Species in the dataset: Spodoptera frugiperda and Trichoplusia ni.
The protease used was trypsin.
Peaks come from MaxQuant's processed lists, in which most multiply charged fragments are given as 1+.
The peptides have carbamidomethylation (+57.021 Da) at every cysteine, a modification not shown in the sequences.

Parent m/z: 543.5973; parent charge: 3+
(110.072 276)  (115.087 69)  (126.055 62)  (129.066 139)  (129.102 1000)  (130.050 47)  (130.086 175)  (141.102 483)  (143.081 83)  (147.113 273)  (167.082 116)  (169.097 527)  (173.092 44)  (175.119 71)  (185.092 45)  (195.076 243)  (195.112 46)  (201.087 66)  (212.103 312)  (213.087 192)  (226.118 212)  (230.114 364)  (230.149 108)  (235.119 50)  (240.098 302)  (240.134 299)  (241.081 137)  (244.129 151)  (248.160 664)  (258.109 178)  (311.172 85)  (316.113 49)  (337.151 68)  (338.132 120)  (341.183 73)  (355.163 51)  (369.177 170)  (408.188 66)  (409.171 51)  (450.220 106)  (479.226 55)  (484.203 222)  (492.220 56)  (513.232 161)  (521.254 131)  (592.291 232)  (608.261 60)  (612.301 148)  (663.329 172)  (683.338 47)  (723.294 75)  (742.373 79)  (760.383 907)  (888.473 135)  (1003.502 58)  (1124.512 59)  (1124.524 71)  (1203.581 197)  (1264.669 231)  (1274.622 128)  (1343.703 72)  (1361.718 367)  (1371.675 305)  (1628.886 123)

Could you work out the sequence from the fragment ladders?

The 3+ precursor at m/z 543.5973 corresponds to a neutral mass of 1627.770 Da.

Series: y; read from: C-terminus; start: water plus a proton (19.018):
y1 147.113: +128.095 = K
y2 248.160: +101.047 = T
y4 450.220: +202.060 = a gap (could be A + M, or D + S, in either order)
y5 521.254: +71.034 = A
y6 592.291: +71.037 = A
y7 663.329: +71.038 = A
y8 760.383: +97.054 = P
y9 888.473: +128.090 = K
y10 1003.502: +115.029 = D
y12 1203.581: +200.079 = a gap (could be A + E, in either order)
y13 1274.622: +71.041 = A
y14 1371.675: +97.053 = P
Subtracting the last y ion from MH+: 257.10 = a gap (could be A + W, or C(+57.02) + P, or E + Q, in either order)

The b ions, taken from the N-terminus, build up from a proton (1.007):
b2 258.109: +257.102 = a gap (could be A + W, or C(+57.02) + P, or E + Q, in either order)
b3 355.163: +97.054 = P

From these steps alone: <257.102>PA<200.079>DKPAAA<202.060>TK.

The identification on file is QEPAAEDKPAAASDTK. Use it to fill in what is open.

- QE: calculated 257.101, observed 257.102
- AE: calculated 200.080, observed 200.079
- SD: calculated 202.059, observed 202.060
The peptide's calculated mass is 1627.769 Da.

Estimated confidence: 99%
Peak labels: 115.087 -> int AA-CO | 129.102 -> y1-H2O | 130.086 -> y1-NH3 | 141.102 -> int PA-CO | 143.081 -> int AA | 147.113 -> y1 | 169.097 -> int PA | 173.092 -> y3-H2O²⁺ | 201.087 -> int AE | 230.114 -> a2 | 230.149 -> y2-H2O | 240.098 -> b2-H2O | 240.134 -> int PAA | 241.081 -> b2-NH3 | 244.129 -> int DK | 248.160 -> y2 | 258.109 -> b2 | 311.172 -> int PAAA | 316.113 -> int AED | 337.151 -> b3-H2O | 338.132 -> b3-NH3 | 341.183 -> int DKP | 355.163 -> b3 | 369.177 -> int EPAA | 408.188 -> b4-H2O | 409.171 -> b4-NH3 | 450.220 -> y4 | 479.226 -> b5-H2O | 484.203 -> int PAAED | 513.232 -> int PAAASD | 521.254 -> y5 | 592.291 -> y6 | 612.301 -> int PAAEDK | 663.329 -> y7 | 723.294 -> b7-H2O | 742.373 -> y8-H2O | 760.383 -> y8 | 888.473 -> y9 | 1003.502 -> y10 | 1203.581 -> y12 | 1274.622 -> y13 | 1371.675 -> y14